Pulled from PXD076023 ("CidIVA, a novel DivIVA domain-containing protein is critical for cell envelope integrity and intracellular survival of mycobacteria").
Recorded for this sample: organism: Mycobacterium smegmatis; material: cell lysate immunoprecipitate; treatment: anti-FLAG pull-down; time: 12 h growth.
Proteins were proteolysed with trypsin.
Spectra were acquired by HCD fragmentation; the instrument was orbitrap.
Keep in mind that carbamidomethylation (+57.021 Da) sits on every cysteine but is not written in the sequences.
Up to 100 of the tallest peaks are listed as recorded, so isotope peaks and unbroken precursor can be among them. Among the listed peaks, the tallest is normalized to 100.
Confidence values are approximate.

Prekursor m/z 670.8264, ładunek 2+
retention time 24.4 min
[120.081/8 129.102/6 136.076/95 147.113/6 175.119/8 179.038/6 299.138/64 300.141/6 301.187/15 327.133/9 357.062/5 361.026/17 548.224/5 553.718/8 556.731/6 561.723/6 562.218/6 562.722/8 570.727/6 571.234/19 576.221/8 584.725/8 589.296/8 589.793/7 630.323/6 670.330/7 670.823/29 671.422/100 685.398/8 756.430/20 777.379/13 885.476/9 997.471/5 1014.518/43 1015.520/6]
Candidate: YYEEAVRQ(+0.98)PGK - 0.98
Molecular formula: C60H89N15O20; Calculated mass: 1339.6408 Da; Precursor error: -1.9 ppm; Cleavages seen: 7 of 10; Order not fixed by the main ion series: V6-Q8, P9-G10
Peaks accounted for:
y1-H2O	129.10
Y immonium	136.08
y1	147.11
a2	299.14
a2 13C	300.14
y3	301.19
b2	327.13
y10²⁺	589.30
y10²⁺ 13C	589.79
parent²⁺	670.82
y6	685.40
y7	756.43
y8	885.48
y9	1014.52
y9 13C	1015.52